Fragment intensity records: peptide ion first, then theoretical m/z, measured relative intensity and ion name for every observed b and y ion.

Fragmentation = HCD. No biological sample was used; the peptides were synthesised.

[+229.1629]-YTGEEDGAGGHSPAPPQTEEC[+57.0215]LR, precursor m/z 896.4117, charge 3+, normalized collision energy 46
175.119 689 y1
288.203 140 y2
393.234 859 b1
448.234 420 y3
494.281 559 b2
516.743 60 y8(2+)
551.303 460 b3
565.269 60 y9(2+)
577.276 370 y4
680.345 949 b4
695.807 50 b12(2+)
706.319 160 y5
744.334 20 b13(2+)
779.852 20 b14(2+)
807.367 350 y6
809.388 490 b5
924.415 999 b6
935.425 230 y7
981.436 699 b7
1032.478 460 y8
1052.473 330 b8
1109.495 440 b9
1120.501 20 b20(2+)
1129.531 390 y9
1166.516 480 b10
1200.568 80 y10
1297.620 300 y11
1384.653 50 y12

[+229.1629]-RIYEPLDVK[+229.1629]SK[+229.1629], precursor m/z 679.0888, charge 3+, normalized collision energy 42
376.276 569 y1
386.271 450 b1
396.234 40 b4(2+)
410.786 100 y3(2+)
444.761 90 b5(2+)
460.321 999 y4(2+)
463.308 380 y2
499.355 60 b2
517.834 90 y5(2+)
558.816 170 b7(2+)
608.350 30 b8(2+)
622.903 310 y7(2+)
662.419 100 b3
687.424 60 y8(2+)
768.956 70 y9(2+)
786.979 50 b9(2+)
791.461 280 b4
820.566 80 y3
825.498 70 y10(2+)
919.634 40 y4
1001.598 60 b6
1034.661 60 y5
1116.625 539 b7
1215.693 50 b8
1244.798 80 y7

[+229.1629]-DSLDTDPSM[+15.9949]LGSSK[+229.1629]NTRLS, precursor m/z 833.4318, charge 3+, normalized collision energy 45
345.197 869 b1
375.235 150 y3
432.229 709 b2
474.295 100 y6(2+)
476.283 100 y4
517.811 60 y7(2+)
545.313 430 b3
561.327 50 y8(2+)
589.838 60 y9(2+)
590.326 80 y5
646.380 80 y10(2+)
660.340 999 b4
761.388 160 b5
876.415 959 b6
947.584 30 y6
1034.616 30 y7
1060.500 40 b8
1121.648 30 y8
1178.669 100 y9
1291.753 40 y10

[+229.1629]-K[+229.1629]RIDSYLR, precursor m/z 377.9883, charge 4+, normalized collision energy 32
175.119 240 y1
248.515 90 b2(3+)
288.203 240 y2
294.218 40 b1(2+)
324.552 999 b4(3+)
353.562 90 b5(3+)
372.268 30 b2(2+)
407.917 80 b6(3+)
428.810 20 b3(2+)
445.611 60 b7(3+)
451.266 460 y3
486.324 40 b4(2+)
529.840 40 b5(2+)
538.298 480 y4
611.371 50 b6(2+)
653.325 70 y5
766.409 30 y6

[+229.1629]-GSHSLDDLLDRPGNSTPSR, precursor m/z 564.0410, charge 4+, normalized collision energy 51
175.119 599 y1
256.145 519 b3(2+)
262.151 60 y2
287.192 390 b1
299.661 310 b4(2+)
359.204 170 y3
374.224 999 b2
408.204 30 y8(2+)
413.716 60 b6(2+)
460.251 40 y4
471.230 70 b7(2+)
486.254 90 y9(2+)
511.283 290 b3
547.283 60 y5
598.315 100 b4
600.310 30 y11(2+)
656.852 50 y12(2+)
661.326 30 y6
714.365 20 y13(2+)
718.348 90 y7
815.401 310 y8
940.466 20 y17(2+)
941.453 20 b7
996.503 10 b17(2+)

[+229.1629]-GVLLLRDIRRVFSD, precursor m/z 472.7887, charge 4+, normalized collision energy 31
287.192 70 b1
386.260 579 b2
388.548 150 y9(3+)
390.212 70 y6(2+)
422.613 180 b9(3+)
426.242 80 y10(3+)
446.754 210 y7(2+)
463.937 70 y11(3+)
499.344 999 b3
501.632 40 y12(3+)
534.654 20 y13(3+)
555.366 20 b8(2+)
582.318 50 y9(2+)
612.428 440 b4
623.315 70 y5
638.860 30 y10(2+)
695.402 10 y11(2+)
725.512 60 b5